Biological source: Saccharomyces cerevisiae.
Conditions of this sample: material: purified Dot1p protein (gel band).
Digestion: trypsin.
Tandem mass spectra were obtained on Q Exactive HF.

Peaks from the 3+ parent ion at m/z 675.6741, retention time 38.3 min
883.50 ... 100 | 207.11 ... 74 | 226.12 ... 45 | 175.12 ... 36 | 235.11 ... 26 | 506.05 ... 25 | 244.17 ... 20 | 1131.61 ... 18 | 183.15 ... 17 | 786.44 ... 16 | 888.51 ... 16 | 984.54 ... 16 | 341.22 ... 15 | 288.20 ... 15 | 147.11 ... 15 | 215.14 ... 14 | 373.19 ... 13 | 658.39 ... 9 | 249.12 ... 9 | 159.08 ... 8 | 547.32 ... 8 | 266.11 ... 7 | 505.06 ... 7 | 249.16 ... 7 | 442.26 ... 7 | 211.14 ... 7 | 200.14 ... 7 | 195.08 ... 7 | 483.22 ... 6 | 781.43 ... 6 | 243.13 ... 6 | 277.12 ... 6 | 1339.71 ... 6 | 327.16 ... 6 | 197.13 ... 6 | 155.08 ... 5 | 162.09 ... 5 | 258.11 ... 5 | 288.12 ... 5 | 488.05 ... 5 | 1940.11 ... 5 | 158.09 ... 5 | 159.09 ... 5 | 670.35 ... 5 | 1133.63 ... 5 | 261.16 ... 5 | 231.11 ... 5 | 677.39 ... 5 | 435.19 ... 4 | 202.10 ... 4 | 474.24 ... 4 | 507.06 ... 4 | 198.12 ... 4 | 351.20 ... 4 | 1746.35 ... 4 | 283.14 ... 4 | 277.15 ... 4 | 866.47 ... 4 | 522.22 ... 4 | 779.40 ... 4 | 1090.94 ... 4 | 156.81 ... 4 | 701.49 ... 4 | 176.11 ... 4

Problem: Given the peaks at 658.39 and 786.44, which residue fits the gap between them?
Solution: The difference is 128.05, which corresponds to glutamine (Q), residue mass 128.06.

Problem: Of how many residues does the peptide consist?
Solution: Its length is 17 residues.

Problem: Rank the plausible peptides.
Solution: SFTGEFPQFTPQEQLIR (very strong, 99%)

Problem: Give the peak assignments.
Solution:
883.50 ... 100 y7 | 207.11 ... 74 a2 | 226.12 ... 45 int PQ | 175.12 ... 36 y1 | 235.11 ... 26 b2 | 506.05 ... 25 unassigned | 244.17 ... 20 unassigned | 1131.61 ... 18 y9 | 183.15 ... 17 unassigned | 786.44 ... 16 y6 | 888.51 ... 16 unassigned | 984.54 ... 16 y8 | 341.22 ... 15 unassigned | 288.20 ... 15 y2 | 147.11 ... 15 unassigned | 215.14 ... 14 unassigned | 373.19 ... 13 int FPQ | 658.39 ... 9 y5 | 249.12 ... 9 int FT | 159.08 ... 8 int TG | 547.32 ... 8 unassigned | 266.11 ... 7 unassigned | 505.06 ... 7 unassigned | 249.16 ... 7 unassigned | 442.26 ... 7 y7(2+) | 211.14 ... 7 unassigned | 200.14 ... 7 unassigned | 195.08 ... 7 unassigned | 483.22 ... 6 unassigned | 781.43 ... 6 unassigned | 243.13 ... 6 unassigned | 277.12 ... 6 int EF | 1339.71 ... 6 y11-17 | 327.16 ... 6 int TPQ | 197.13 ... 6 unassigned | 155.08 ... 5 unassigned | 162.09 ... 5 unassigned | 258.11 ... 5 int QE | 288.12 ... 5 int TGE | 488.05 ... 5 unassigned | 1940.11 ... 5 unassigned | 158.09 ... 5 y1-17 | 159.09 ... 5 unassigned | 670.35 ... 5 y11-17(2+) | 1133.63 ... 5 unassigned | 261.16 ... 5 unassigned | 231.11 ... 5 int FT-18 | 677.39 ... 5 unassigned | 435.19 ... 4 unassigned | 202.10 ... 4 unassigned | 474.24 ... 4 int PQFT | 507.06 ... 4 unassigned | 198.12 ... 4 int PQ-28 | 351.20 ... 4 unassigned | 1746.35 ... 4 unassigned | 283.14 ... 4 unassigned | 277.15 ... 4 unassigned | 866.47 ... 4 y7-17 | 522.22 ... 4 b5 | 779.40 ... 4 unassigned | 1090.94 ... 4 unassigned | 156.81 ... 4 unassigned | 701.49 ... 4 unassigned | 176.11 ... 4 unassigned

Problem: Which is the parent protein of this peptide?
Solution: Cyclin-dependent kinase inhibitor FAR1 (FAR1, P21268), residues 297 to 313.

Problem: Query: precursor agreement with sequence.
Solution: A theoretical m/z of 675.6741 puts the error at +0.1 ppm.